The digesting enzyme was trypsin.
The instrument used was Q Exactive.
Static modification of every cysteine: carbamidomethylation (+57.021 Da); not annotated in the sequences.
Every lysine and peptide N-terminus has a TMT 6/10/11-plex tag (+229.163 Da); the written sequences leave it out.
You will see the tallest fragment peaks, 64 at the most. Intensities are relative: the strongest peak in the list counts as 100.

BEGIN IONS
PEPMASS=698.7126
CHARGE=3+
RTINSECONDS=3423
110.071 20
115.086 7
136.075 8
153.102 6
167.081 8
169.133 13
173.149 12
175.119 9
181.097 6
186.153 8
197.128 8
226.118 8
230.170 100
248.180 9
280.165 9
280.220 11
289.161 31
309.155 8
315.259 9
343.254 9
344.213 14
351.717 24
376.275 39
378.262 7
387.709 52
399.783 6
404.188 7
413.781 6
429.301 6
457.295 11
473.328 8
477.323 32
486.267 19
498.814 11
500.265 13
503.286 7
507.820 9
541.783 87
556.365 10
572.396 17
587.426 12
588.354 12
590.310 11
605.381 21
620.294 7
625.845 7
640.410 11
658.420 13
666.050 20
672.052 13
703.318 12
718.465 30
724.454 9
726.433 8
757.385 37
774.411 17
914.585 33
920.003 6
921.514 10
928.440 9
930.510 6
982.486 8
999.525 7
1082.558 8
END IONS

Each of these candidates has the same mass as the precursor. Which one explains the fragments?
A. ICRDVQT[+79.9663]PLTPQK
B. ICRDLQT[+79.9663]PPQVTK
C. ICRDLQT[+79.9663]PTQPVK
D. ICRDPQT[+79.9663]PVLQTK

Option D, ICRDPQT[+79.9663]PVLQTK.

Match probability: 99%
Assigned peaks: 169.13 internal PV-CO | 197.13 internal PV | 226.12 internal PQ | 230.17 tag ion | 315.26 a1 | 343.25 b1 | 376.28 y1 | 387.71 b4²⁺ | 477.32 y2 | 500.27 b6²⁺ | 503.29 b2 | 541.78 b7-H3PO4²⁺ | 588.35 y3-NH3 | 590.31 b8-H3PO4²⁺ | 605.38 y3 | 666.05 precursor-H3PO4³⁺ | 718.47 y4 | 757.39 b4-NH3 | 774.41 b4 | 914.59 y6 | 999.53 b6 | 1082.56 b7-H3PO4